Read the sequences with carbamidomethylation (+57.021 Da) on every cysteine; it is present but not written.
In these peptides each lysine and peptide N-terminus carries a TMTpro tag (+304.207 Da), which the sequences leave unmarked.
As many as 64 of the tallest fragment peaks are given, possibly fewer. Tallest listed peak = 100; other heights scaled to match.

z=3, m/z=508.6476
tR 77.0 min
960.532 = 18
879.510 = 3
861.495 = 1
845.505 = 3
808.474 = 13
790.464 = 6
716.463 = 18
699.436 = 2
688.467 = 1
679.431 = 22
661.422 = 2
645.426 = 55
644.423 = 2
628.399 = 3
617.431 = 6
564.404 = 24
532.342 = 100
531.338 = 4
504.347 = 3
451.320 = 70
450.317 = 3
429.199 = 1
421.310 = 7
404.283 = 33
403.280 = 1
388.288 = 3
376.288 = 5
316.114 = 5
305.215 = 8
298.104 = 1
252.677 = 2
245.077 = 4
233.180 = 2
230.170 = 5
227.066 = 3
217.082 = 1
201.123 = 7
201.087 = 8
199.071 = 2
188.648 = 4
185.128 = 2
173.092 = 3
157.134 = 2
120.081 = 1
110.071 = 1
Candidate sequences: {"VQLAEDLK": "99%"}
Modified residues: only the fixed ones
Molecular formula: C56[13C]14H120N12[15N]4O20
Matched intensity: 90%
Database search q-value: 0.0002
Protein's organism: Rattus norvegicus
Assigned peaks:
960.532 = 18 [b6]
879.510 = 3 [y5]
861.495 = 1 [y5-H2O]
845.505 = 3 [b5]
808.474 = 13 [y4]
790.464 = 6 [y4-H2O]
716.463 = 18 [b4]
699.436 = 2 [b4-NH3]
688.467 = 1 [a4]
679.431 = 22 [y3]
661.422 = 2 [y3-H2O]
645.426 = 55 [b3]
644.423 = 2 [none]
628.399 = 3 [b3-NH3]
617.431 = 6 [a3]
564.404 = 24 [y2]
532.342 = 100 [b2]
531.338 = 4 [none]
504.347 = 3 [a2]
451.320 = 70 [y1]
450.317 = 3 [none]
429.199 = 1 [internal LAED]
421.310 = 7 [none]
404.283 = 33 [b1]
403.280 = 1 [none]
388.288 = 3 [none]
376.288 = 5 [a1]
316.114 = 5 [internal AED]
305.215 = 8 [intact tag]
298.104 = 1 [internal AED-H2O]
252.677 = 2 [none]
245.077 = 4 [internal ED]
233.180 = 2 [none]
230.170 = 5 [none]
227.066 = 3 [internal ED-H2O]
217.082 = 1 [internal ED-CO]
201.123 = 7 [none]
201.087 = 8 [internal AE]
199.071 = 2 [none]
188.648 = 4 [none]
185.128 = 2 [internal LA]
173.092 = 3 [internal AE-CO]
157.134 = 2 [internal LA-CO]
120.081 = 1 [none]
110.071 = 1 [none]

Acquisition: organism=Rattus norvegicus. Sample conditions: material: hippocampus; time: young adult (8 weeks old at start); tmt mix: ethanol gavage and water gavage rats; fraction: 2. The proteins had been digested by trypsin. Acquisition was done on Q Exactive HF.